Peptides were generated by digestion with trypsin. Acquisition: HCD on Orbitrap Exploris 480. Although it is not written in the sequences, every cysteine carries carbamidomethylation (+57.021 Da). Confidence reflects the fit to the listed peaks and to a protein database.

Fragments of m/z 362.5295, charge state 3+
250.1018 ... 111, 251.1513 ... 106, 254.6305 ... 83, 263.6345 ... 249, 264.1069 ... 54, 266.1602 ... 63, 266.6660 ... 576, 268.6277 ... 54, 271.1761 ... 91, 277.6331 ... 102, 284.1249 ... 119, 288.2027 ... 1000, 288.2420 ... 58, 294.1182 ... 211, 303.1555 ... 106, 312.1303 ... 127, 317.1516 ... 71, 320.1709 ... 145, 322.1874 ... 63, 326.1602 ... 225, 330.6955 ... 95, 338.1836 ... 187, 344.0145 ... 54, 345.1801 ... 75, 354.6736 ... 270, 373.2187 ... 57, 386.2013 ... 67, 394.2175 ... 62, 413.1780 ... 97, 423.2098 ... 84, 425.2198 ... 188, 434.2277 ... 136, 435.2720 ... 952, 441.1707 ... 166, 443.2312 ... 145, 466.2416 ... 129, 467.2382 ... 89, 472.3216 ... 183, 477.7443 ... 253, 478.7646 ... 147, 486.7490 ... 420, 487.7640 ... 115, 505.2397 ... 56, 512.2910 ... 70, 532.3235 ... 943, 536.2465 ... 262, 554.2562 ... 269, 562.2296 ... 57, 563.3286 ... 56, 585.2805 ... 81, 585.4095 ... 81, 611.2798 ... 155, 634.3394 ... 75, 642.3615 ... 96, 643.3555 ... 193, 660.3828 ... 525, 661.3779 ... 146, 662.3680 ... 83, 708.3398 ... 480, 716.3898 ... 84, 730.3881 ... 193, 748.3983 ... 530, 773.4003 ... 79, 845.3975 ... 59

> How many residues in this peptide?
Length: 9 residues.

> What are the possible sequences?
LSHSEPFIR (confidence 0.99)

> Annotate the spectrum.
- y4 2+, 266.6660
- b5-H2O 2+, 268.6277
- y2-NH3, 271.1761
- b5 2+, 277.6331
- y2, 288.2027
- SHS-H2O internal, 294.1182
- SHS internal, 312.1303
- b6-H2O 2+, 317.1516
- b3-H2O, 320.1709
- y5-H2O 2+, 322.1874
- b6 2+, 326.1602
- b3, 338.1836
- b4, 425.2198
- y7-H2O 2+, 434.2277
- y3, 435.2720
- SHSE internal, 441.1707
- y7 2+, 443.2312
- y8-H2O 2+, 477.7443
- y8 2+, 486.7490
- y4, 532.3235
- b5-H2O, 536.2465
- b5, 554.2562
- y5-H2O, 643.3555
- y5, 661.3779
- y6-H2O, 730.3881
- y6, 748.3983

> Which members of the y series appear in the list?
y2, y3, y4, y5, y6, y7 and y8.

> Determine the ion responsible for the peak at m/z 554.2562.
The ion at m/z 554.2562 is b5, corresponding to the first 5 residues (LSHSE), charge 1+.

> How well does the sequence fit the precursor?
Expected m/z 362.5295; deviation +0.1 ppm.

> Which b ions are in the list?
b3, b4, b5 and b6.